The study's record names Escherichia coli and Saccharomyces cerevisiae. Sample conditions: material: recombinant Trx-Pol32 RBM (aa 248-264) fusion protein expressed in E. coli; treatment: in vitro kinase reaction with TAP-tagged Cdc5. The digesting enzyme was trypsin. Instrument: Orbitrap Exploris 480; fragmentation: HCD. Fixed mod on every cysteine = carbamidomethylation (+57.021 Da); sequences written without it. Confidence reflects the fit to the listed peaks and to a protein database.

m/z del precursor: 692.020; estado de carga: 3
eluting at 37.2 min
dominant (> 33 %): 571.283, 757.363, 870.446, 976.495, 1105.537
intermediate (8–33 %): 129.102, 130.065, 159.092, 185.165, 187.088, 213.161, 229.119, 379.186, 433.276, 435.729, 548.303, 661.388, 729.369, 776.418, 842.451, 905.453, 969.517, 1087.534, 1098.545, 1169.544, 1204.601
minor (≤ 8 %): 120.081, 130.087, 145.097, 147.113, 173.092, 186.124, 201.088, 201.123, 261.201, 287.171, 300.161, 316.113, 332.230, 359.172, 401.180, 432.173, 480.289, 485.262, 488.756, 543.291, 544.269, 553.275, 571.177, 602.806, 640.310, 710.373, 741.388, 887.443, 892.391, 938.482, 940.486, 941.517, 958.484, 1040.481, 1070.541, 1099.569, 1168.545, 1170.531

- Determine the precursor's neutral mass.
  A neutral mass of 2073.038 Da follows from (m/z − 1.00728) × 3.

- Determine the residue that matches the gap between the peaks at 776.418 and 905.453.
  The peaks are 129.035 apart, matching glutamate (E) with residue mass 129.043.

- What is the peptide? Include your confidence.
  REN[Deamidated]GLWIVEAEDIDTGKK [95%]

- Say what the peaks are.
  129.102 = y1-H2O, 130.087 = y1-NH3, 147.113 = y1, 159.092 = imm. W, 173.092 = internal-EA-CO, 185.165 = internal-IV-CO, 186.124 = internal-GK, 201.088 = internal-EA, 201.123 = internal-VE-CO, 213.161 = internal-IV, 229.119 = internal-VE, 287.171 = internal-TGK, 316.113 = internal-AED, 332.230 = y3, 379.186 = b6++, 401.180 = b3, 433.276 = y4, 435.729 = b7++, 485.262 = b8++, 488.756 = y9++, 543.291 = a5, 544.269 = y10-H2O++, 548.303 = y5, 553.275 = y10++, 571.283 = b5, 602.806 = y11++, 661.388 = y6, 729.369 = a6, 757.363 = b6, 776.418 = y7, 842.451 = a7, 870.446 = b7, 887.443 = y8-H2O, 905.453 = y8, 941.517 = a8, 958.484 = y9-H2O, 969.517 = b8, 976.495 = y9, 1087.534 = y10-H2O, 1105.537 = y10, 1204.601 = y11

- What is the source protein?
  Aerobic glycerol-3-phosphate dehydrogenase (glpD, P13035, Escherichia coli), residues 177 to 194.